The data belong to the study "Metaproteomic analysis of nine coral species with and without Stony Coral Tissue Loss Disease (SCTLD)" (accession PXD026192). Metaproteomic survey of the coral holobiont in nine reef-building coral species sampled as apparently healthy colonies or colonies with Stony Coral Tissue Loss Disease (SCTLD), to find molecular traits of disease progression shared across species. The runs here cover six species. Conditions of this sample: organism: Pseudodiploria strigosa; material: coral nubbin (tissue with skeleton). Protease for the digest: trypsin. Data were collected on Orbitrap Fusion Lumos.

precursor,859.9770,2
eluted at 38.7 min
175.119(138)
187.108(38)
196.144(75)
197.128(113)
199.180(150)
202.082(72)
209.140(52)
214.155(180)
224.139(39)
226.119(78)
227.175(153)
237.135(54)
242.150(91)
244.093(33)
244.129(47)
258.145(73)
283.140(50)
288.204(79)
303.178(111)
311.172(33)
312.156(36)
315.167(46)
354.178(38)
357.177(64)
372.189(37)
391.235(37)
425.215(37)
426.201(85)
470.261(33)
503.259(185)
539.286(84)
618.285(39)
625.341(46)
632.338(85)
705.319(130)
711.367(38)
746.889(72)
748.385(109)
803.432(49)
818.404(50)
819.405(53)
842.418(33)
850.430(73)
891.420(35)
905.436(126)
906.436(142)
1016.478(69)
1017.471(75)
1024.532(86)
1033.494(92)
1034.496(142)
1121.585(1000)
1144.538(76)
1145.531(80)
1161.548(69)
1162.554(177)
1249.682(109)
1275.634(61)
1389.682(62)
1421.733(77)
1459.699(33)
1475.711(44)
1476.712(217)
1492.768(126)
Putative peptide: ILAGDKPYITTEELR
Confidence in the match: 0.90
Modifications: none
Molecular formula: C77H127N19O25
Calculated mass: 1717.9251 Da
Explained intensity: 40%
Cleavages seen: 9 of 14
Observed mass: 1717.939 Da
Fragment assignments: y1 175.12 | a2 199.18 | b2 227.18 | internal-AGD 244.09 | y2 288.20 | internal-LAGD 357.18 | internal-AGDK 372.19 | b5 470.26 | y10^2 625.34 | y12^2 711.37 | y13^2 746.89 | y6 748.39 | y14^2 803.43 | y8 1024.53 | y9 1121.59 | y10 1249.68 | y12 1421.73 | y13 1492.77
Probable co-eluting peptide: QISNLQQSISDAEQR (2+), giving b2 242.15 | y2 303.18 | y4 503.26 | y5 618.29 | y6 705.32 | y7 818.40 | y8 905.44 | y9 1033.49 | y10 1161.55 | y13 1475.71